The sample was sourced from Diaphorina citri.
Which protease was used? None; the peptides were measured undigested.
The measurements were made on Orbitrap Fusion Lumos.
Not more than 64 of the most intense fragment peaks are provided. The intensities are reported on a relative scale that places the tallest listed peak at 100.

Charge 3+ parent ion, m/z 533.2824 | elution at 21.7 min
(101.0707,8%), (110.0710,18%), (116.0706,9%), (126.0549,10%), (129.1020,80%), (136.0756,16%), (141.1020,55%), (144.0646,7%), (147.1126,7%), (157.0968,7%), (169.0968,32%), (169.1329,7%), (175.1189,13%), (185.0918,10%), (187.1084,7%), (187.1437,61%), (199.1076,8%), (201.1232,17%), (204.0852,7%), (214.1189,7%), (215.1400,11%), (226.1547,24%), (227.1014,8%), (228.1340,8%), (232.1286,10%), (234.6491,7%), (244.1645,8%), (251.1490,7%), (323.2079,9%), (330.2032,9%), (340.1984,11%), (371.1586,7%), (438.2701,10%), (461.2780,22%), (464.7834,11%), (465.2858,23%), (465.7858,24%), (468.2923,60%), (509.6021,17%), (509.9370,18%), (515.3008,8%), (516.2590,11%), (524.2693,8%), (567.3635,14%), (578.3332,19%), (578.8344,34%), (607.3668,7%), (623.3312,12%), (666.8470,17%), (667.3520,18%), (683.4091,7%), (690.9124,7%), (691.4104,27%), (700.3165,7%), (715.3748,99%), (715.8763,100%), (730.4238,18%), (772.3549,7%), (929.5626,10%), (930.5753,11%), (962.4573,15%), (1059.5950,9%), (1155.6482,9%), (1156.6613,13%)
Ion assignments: 175.1189 = y1 +R; 468.2923 = y4 +PPV; 234.6491 = y4++; 567.3635 = y5 +V; 730.4238 = y6 +Y; 1059.5950 = y10; 623.3312 = y12++ +GE; 666.8470 = y13++ +S; 715.3748 = y14++ +P; 509.6021 = y15+++ +P; 169.0968 = b2 +AP; 141.1020 = a2; 371.1586 = internal PSGE; 136.0756 = imm Y; 509.9370 = y15+++ 13C; 667.3520 = y13++ 13C; 715.8763 = y14++ 13C
Best candidate: APPSGESGGKYVPPVR (confidence 99%)
Molecular formula: C71H112N20O22 | Monoisotopic mass: 1596.8260 Da | Backbone bonds with an ion: 9 of 15 | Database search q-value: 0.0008 | Stretches of unproven order: G5-E6, S7-K10, P13-V15